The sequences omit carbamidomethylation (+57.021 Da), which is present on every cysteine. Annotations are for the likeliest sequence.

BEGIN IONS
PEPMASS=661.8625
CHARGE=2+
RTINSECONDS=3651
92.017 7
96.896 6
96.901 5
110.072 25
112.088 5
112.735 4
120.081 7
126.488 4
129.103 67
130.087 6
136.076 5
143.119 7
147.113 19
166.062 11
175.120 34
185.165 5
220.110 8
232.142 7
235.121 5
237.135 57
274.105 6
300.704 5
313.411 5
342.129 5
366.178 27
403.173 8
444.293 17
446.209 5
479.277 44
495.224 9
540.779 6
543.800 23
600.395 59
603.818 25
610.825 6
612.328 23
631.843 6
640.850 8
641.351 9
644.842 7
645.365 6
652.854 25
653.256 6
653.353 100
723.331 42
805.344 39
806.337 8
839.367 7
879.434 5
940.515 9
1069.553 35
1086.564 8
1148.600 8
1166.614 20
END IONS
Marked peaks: y1 (175.12); y2 (232.14); y4 (444.29); y5 (600.40); y5^2 (300.70); y8^2 (479.28); y9^2 (543.80); y10^2 (612.33); b2 (237.14); b3 (366.18); b4 (495.22); b6 (723.33); b7 (879.43); b10 (1148.60); y8-NH3 (940.52); y9-NH3 (1069.55); y10-NH3^2 (603.82); parent-H2O^2 (652.85); parent-NH3^2 (653.35); imm. H (110.07); imm. R-NH3 (112.09)
Suggested sequence: VHEEIDRVIGR
Confidence: tentative, 50%
Close rivals: VHEELDRVIGR, tentative, 50%
I/L variants: identical fragment masses.

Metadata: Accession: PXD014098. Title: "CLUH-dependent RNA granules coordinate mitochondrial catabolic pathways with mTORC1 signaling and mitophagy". Sample: Mus musculus. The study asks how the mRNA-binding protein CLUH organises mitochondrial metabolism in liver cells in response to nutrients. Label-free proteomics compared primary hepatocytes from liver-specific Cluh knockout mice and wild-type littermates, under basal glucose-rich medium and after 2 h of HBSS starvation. Digestion enzyme: trypsin. Run on Q Exactive, fragmented with HCD.